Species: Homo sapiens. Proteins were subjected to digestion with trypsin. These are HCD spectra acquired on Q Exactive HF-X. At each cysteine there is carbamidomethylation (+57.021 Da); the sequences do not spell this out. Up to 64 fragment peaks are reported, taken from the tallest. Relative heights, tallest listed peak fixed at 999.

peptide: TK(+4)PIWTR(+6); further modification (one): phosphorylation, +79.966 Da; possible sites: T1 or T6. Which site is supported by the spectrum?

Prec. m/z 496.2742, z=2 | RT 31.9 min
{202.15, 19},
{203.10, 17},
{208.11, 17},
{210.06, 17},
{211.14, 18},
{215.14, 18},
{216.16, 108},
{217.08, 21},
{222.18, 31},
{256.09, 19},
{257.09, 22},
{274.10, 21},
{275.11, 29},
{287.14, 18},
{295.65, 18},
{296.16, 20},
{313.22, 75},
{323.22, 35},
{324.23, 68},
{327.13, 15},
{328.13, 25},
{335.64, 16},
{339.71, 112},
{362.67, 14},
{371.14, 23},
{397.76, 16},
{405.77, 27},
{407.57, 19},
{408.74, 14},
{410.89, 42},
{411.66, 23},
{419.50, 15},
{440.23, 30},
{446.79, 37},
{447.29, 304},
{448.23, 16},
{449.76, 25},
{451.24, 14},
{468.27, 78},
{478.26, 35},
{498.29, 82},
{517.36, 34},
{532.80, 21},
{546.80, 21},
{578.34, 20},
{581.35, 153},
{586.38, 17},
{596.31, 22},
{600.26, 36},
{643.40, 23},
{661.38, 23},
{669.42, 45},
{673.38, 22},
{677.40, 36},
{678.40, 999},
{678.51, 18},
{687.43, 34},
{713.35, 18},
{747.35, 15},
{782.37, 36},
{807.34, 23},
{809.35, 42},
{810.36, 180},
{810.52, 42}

The modification must be on T1, not on T6, to fit y5²⁺ at 339.71, y4 at 581.35 and y5 at 678.40. Localized to T1: T(ph)K(+4)PIWTR(+6).

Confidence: very likely
Peak labels:
- y5, 678.40
- parent-H3PO4²⁺, 447.29
- y4, 581.35
- y5²⁺, 339.71
- b2-H3PO4, 216.16
- y3, 468.27
- b3-H3PO4, 313.22
- y6, 810.52
- y6²⁺, 405.77
- y5-NH3, 661.38
- internal PI, 211.14
- y3-NH3, 451.24